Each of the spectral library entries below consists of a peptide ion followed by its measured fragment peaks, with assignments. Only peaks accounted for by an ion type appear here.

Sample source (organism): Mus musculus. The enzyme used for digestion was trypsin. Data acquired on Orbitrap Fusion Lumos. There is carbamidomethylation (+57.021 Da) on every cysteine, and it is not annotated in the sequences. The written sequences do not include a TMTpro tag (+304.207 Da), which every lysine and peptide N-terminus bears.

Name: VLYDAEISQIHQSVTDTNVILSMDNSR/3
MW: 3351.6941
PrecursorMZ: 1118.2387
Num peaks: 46
110.0709 33 imm(H)
136.0753 6 imm(Y)
158.0919 4 y1-NH3+
175.1185 16 y1+
201.0865 5 internal AE
201.1229 5 internal IS
216.0973 9 internal SQ
245.1236 4 y2-NH3+
251.1493 4 internal IH
262.1505 5 y2+
266.1242 13 internal HQ
305.2136 15 tag ion
315.1660 4 internal QSV
353.1564 5 internal HQS
359.1667 5 y3-NH3+
376.1931 46 y3+
376.2872 16 a1+
379.2080 4 internal QIH
392.1812 4 internal LYD
404.2820 49 b1+
429.1953 6 internal DAEI
491.2198 6 y4+
517.3656 28 b2+
622.2584 4 y5+
680.4275 14 b3+
709.2918 20 y6+
795.4551 56 b4+
822.3759 16 y7+
866.4929 48 b5+
935.4583 12 y8+
995.5339 100 b6+
1034.5220 8 y9+
1108.6202 23 b7+
1148.5704 8 y10+
1177.6396 13 b8-H2O+
1195.6493 13 b8+
1249.6169 41 y11+
1305.6987 8 b9-H2O+
1323.7067 9 b9+
1364.6429 12 y12+
1465.6902 28 y13+
1564.7572 8 y14+
1651.7889 37 y15+
1701.9054 5 b12+
1762.8248 11 y16-NH3+
1779.8473 10 y16+
Est. probability: 99%